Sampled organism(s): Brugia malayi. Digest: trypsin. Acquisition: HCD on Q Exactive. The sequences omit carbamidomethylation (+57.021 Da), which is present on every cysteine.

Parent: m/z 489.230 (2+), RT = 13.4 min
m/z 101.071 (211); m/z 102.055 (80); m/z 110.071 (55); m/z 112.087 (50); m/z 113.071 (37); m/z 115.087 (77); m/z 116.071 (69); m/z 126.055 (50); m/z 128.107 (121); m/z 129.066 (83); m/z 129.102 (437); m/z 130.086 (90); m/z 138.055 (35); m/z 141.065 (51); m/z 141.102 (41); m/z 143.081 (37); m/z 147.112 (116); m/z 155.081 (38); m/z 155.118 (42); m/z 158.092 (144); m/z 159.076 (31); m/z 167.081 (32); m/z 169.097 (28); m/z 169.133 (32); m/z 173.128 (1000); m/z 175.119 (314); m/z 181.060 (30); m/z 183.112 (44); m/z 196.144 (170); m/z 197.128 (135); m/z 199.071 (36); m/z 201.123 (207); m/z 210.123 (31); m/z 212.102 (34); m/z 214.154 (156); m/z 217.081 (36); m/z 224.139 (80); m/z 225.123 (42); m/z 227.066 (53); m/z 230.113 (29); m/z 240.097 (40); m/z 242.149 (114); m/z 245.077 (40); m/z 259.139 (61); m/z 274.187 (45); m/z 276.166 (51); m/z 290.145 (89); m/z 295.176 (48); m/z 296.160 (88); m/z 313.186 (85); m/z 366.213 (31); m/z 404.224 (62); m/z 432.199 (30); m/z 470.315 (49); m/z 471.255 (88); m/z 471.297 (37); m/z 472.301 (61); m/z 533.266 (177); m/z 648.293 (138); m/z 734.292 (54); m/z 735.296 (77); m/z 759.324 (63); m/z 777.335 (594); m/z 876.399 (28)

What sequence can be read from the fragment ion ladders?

The precursor's neutral mass is 976.445 Da, given m/z 489.230 and charge 2+.

y series (read from the C-terminus; start 19.018, water plus a proton):
y1 175.119: +156.101 = R
y2 276.166: +101.047 = T
y3 404.224: +128.058 = Q
y4 533.266: +129.042 = E
y5 648.293: +115.027 = D
y6 777.335: +129.042 = E
y7 876.399: +99.064 = V
From the last y ion to the whole peptide (MH+): 101.05 = T

The matched peptide reads TVEDEQTR and has a calculated mass of 976.446 Da.

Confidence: 99%
Peak annotations:
101.071: Q immonium
102.055: E immonium
112.087: R-NH3 immonium
158.092: y1-NH3+
173.128: a2+
175.119: y1+
183.112: b2-H2O+
201.123: b2+
212.102: internal QT-H2O
217.081: internal ED-CO
227.066: internal ED-H2O
230.113: internal QT
245.077: internal ED
259.139: y2-NH3+
276.166: y2+
404.224: y3+
533.266: y4+
648.293: y5+
759.324: y6-H2O+
777.335: y6+
876.399: y7+